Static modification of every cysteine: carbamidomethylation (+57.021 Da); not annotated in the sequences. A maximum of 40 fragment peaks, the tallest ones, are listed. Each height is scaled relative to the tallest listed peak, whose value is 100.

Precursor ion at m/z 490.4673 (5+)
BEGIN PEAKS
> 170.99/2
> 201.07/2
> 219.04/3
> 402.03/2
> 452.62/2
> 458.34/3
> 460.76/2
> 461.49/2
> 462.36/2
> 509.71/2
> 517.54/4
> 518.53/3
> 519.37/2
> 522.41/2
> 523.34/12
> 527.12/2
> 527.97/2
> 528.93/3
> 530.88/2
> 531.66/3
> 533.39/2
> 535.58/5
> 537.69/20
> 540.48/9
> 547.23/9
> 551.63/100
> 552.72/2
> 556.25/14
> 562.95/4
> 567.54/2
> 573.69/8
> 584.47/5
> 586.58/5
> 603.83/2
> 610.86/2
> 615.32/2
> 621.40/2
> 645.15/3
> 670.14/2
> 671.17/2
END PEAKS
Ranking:
1. DM[Oxidation]LRSQVARQTELGKEAKKIM, uncertain
2. DMLRSQVARQTELGKEAKKIM[Oxidation], outside chance
The doubt is over which residue is modified.
Species: Schizosaccharomyces pombe
Explained peaks, assuming the first: 537.69 b9++, 573.69 y10++

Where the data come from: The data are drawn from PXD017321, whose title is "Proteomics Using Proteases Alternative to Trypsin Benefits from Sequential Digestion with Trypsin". The specimen is from Schizosaccharomyces pombe OY26. Conditions of this sample: strain: oy26; material: whole cell lysate; extract: in-gel digest with AspN. Digest: Asp-N. How were the spectra acquired? On LTQ Orbitrap Elite, using CID. Fragment m/z values are accurate only to about 0.5.